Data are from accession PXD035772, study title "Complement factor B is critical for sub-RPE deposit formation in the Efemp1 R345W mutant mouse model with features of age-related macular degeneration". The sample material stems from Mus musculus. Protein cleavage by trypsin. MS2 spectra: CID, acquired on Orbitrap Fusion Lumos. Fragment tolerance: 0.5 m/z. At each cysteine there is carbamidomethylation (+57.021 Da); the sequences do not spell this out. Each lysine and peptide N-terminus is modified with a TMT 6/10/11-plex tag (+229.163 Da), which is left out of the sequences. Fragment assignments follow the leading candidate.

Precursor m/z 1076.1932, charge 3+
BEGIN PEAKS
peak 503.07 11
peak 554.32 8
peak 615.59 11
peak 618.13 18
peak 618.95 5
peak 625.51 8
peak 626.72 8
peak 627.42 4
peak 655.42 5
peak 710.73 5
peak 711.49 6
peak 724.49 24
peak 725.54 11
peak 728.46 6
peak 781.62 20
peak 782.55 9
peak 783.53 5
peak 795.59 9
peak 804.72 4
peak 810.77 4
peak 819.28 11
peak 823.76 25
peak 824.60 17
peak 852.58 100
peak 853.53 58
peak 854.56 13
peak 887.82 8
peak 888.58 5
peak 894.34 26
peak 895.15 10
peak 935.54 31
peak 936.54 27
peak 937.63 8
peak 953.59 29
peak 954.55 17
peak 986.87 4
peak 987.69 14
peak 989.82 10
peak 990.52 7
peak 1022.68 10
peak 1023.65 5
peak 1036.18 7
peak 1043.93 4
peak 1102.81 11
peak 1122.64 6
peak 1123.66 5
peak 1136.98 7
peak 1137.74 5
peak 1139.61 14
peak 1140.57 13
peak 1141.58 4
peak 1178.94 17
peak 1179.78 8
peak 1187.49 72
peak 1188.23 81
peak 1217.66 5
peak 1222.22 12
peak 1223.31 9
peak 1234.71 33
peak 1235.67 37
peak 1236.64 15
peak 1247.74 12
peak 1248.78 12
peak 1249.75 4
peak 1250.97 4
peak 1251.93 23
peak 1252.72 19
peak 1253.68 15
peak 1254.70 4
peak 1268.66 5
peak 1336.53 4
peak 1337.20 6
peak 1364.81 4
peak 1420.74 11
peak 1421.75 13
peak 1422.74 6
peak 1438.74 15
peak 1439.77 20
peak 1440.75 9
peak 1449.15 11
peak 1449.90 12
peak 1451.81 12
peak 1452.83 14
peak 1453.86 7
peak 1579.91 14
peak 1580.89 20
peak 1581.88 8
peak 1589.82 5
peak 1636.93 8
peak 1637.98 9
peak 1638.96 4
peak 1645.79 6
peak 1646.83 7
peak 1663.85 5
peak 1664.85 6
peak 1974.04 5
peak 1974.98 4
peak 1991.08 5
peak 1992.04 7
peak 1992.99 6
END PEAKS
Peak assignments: 852.58 -> b8, 1188.23 -> y25(2+), 853.53 -> b8 iso1, 1235.67 -> y13-NH3, 1234.71 -> y13-H2O, 935.54 -> y10-H2O, 953.59 -> y10, 724.49 -> b6, 781.62 -> b7, 1252.72 -> y13, 954.55 -> y10 iso1, 1253.68 -> y13 iso1, 1438.74 -> y15, 1236.64 -> y13-NH3 iso1, 1139.61 -> y12, 1421.75 -> y15-NH3, 1449.90 -> b30(2+), 1420.74 -> y15-H2O, 725.54 -> b6 iso1, 782.55 -> b7 iso1, 625.51 -> b5, 554.32 -> y6 or b4, 1646.83 -> y18-NH3, 1122.64 -> y12-NH3, 1422.74 -> y15-NH3 iso1, 655.42 -> y7, 1589.82 -> y17-NH3, 1123.66 -> y12-NH3 iso1, 1663.85 -> y18
Sequences that fit:
1. GPP[Oxidation]GAVGAPGPQGFQGPAGEP[Oxidation]GEP[Oxidation]GQTGPAGPR, low
2. GPP[Oxidation]GAVGAP[Oxidation]GPQGFQGPAGEPGEP[Oxidation]GQTGPAGPR, very low
3. GP[Oxidation]PGAVGAPGPQGFQGPAGEP[Oxidation]GEP[Oxidation]GQTGPAGPR, very low
The site of the modification is ambiguous.
Observed mass: 3225.558 Da